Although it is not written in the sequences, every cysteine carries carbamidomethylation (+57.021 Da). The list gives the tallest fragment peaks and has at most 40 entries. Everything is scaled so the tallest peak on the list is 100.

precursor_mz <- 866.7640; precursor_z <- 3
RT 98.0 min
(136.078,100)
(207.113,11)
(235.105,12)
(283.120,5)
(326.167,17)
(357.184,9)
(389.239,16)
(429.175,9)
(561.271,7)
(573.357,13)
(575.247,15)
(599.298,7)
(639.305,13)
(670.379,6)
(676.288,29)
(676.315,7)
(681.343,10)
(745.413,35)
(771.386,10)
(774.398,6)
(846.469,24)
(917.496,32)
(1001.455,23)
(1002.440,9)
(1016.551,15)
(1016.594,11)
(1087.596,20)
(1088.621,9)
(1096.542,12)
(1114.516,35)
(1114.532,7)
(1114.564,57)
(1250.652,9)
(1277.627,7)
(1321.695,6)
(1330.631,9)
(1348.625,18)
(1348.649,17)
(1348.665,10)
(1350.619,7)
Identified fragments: {"389.239": "y3+ +LEK", "573.357": "y5+ +AL", "745.413": "y7+ +GD", "846.469": "y8+ +T", "917.496": "y9+ +A", "1016.551": "y10+ +V", "1087.596": "y11+ +A", "1250.652": "y12+ +Y", "1321.695": "y13+ +A", "575.247": "b5+", "676.288": "b6+ +T", "1001.455": "b9+ +PLD", "1114.532": "b10+ +L", "1277.627": "b11+ +Y", "1348.649": "b12+ +A", "670.379": "y6-H2O+", "429.175": "b4-H2O+", "1096.542": "b10-H2O+", "1330.631": "b12-H2O+", "207.113": "internal SF-CO", "235.105": "internal SF", "136.078": "Imm-Y"}
ID: DPSFQTPLDLYAYAVATGDALLEK
Confidence in the match: high, 99%
Modified residues: none; Elemental formula: C119H180N26O39; Error: -7.7 ppm; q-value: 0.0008; Protein: Galectin-3-binding protein (LGALS3BP, H2QE00); Protein positions: 254-277; Taxon: Pan troglodytes; Observed mass: 2597.270 Da; Stretches of unproven order: D1-Q5, P7-D9, G18-D19, A20-L21, L22-K24

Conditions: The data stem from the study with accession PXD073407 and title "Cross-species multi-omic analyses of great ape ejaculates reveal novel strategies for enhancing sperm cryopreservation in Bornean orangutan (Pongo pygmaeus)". The study's record names Pan troglodytes and Pongo pygmaeus. Conditions of this sample: material: seminal plasma. Protein cleavage by trypsin. Data acquired on Orbitrap Fusion.